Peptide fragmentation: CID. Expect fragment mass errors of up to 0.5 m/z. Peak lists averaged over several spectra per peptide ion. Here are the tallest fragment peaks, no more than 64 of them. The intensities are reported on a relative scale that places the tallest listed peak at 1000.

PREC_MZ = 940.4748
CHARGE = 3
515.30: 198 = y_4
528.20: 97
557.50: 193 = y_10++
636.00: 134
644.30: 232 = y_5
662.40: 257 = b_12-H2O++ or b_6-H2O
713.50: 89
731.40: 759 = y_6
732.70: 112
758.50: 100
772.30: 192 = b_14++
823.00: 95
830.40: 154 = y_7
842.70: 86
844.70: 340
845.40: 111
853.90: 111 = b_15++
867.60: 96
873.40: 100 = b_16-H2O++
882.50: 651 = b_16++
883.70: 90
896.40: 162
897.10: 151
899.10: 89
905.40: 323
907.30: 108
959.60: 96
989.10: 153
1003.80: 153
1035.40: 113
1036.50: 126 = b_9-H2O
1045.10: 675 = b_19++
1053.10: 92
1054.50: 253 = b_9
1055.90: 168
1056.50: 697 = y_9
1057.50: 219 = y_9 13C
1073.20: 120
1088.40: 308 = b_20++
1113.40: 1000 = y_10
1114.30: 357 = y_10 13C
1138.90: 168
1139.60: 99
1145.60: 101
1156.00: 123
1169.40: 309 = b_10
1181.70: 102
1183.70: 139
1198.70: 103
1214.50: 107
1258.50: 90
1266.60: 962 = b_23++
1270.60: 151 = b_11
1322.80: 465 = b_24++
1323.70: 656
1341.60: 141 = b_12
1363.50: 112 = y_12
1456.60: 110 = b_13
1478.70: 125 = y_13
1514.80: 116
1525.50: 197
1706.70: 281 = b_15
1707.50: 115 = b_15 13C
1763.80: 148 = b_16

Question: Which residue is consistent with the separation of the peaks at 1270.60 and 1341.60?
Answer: The interval measures 71.00 and matches alanine (A), residue mass 71.04.

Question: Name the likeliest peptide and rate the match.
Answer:
1) LPELNINFIDTADSYGPEVSENLLR (0.99)